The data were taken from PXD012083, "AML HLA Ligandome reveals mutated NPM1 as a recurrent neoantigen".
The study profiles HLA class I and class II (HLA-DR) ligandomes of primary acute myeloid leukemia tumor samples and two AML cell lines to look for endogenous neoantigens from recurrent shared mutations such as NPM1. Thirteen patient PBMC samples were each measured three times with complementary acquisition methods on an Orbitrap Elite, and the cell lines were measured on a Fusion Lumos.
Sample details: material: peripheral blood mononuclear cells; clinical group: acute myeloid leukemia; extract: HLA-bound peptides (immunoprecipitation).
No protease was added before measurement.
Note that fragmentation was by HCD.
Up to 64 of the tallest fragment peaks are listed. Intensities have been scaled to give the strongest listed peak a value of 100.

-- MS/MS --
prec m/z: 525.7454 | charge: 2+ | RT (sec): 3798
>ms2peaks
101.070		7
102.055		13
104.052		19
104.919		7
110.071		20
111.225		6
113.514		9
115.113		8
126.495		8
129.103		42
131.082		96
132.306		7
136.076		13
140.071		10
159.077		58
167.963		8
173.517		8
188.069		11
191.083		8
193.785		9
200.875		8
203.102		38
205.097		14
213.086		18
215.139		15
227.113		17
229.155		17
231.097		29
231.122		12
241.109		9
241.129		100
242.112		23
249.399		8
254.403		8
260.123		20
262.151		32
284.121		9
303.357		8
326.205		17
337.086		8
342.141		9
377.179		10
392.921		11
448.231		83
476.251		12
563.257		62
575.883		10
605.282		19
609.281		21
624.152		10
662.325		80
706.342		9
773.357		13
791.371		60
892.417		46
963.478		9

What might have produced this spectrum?
SATEVDSRW
ID confidence: 99%
Not ruled out: nothing close

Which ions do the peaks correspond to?
205.097 = y(1)+ | 448.231 = y(3)+ | 563.257 = y(4)+ | 662.325 = y(5)+ | 791.371 = y(6)+ | 892.417 = y(7)+ | 159.077 = b(2)+ | 260.123 = b(3)+ | 773.357 = y(6)-H2O+ | 242.112 = b(3)-H2O+ | 131.082 = a(2)+ | 203.102 = int TE-CO | 213.086 = int TE-H2O | 231.097 = int TE | 102.055 = immonium E

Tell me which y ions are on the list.
y1, y3, y4, y5, y6 and y7.

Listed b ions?
b2 and b3.

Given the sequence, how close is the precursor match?
Theory gives m/z 525.7462; the error is then -1.5 ppm.

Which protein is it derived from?
Microtubule-actin cross-linking factor 1, isoforms 1/2/3/4/5 (MACF1, Q9UPN3), residues 308 to 316.